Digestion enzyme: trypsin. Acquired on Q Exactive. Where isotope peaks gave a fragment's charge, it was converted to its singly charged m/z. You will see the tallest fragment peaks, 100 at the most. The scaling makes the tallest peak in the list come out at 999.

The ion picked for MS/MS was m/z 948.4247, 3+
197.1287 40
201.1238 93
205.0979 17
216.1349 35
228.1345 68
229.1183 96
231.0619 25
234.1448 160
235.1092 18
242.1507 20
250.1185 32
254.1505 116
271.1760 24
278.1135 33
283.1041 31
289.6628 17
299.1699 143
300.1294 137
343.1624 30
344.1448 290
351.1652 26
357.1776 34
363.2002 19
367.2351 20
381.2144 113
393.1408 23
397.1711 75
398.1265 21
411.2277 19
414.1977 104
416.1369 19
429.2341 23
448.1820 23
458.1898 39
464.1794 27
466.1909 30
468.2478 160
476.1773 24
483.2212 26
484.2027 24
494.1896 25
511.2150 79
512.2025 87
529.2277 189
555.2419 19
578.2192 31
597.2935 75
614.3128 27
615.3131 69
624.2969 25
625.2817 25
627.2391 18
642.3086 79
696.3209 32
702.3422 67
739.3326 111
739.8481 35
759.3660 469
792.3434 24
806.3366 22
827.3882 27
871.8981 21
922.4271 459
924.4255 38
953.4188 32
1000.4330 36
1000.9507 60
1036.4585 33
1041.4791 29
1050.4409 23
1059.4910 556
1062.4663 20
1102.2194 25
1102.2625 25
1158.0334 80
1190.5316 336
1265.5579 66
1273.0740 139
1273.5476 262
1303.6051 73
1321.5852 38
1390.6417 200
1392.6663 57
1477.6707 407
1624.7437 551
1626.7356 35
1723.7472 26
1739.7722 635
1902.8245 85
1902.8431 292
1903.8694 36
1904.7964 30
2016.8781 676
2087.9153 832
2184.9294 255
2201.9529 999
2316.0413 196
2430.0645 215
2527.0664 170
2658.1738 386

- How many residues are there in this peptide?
  A total of 25 residues.

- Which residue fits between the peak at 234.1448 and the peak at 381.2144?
  The residue matching the gap of 147.0696 is phenylalanine (F), residue mass 147.0684.

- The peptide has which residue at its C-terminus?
  K (lysine).

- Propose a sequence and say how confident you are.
  GQIDDLNANYDFSSLMHYGSFSFSK (confidence 0.99)

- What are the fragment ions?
  2201.9529 is y19 | 2087.9153 is y18 | 2016.8781 is y17 | 1739.7722 is y15 | 1059.4910 is y9 | 1624.7437 is y14 | 759.3660 is y7 | 922.4271 is y8 | 1477.6707 is y13 | 2658.1738 is y23 | 1190.5316 is y10 | 1902.8431 is y16 | 344.1448 is IDD internal | 2184.9294 is y19-NH3 | 2430.0645 is y21 | 1390.6417 is y12 | 529.2277 is b5 | 2527.0664 is y22-H2O | 468.2478 is y4 | 234.1448 is y2 | 299.1699 is b3 | 300.1294 is NAN internal | 381.2144 is y3 | 739.3326 is y13^2 | 414.1977 is b4 | 229.1183 is ID internal | 201.1238 is SL internal | 512.2025 is b5-NH3 | 1158.0334 is y20^2 | 511.2150 is b5-H2O | 642.3086 is b6 | 597.2935 is y5-H2O | 397.1711 is b4-NH3 | 1303.6051 is y11 | 615.3131 is y5 | 228.1345 is LN internal | 702.3422 is y6 | 458.1898 is DDLN internal | 1000.4330 is y17-NH3^2 | 216.1349 is y2-H2O | 357.1776 is QID internal | 278.1135 is NY internal | 250.1185 is NY-CO internal | 343.1624 is y6-NH3^2 | 1904.7964 is b17-NH3 | 1041.4791 is y9-H2O | 614.3128 is a6 | 827.3882 is b8 | 464.1794 is ANYD internal | 625.2817 is b6-NH3 | 624.2969 is b6-H2O | 231.0619 is DD internal | 271.1760 is a3 | 393.1408 is NYD internal | 1062.4663 is b19-H2O^2 | 242.1507 is QI internal | 363.2002 is y3-H2O | 235.1092 is FS internal

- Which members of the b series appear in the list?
  b3, b4, b5, b6 and b8.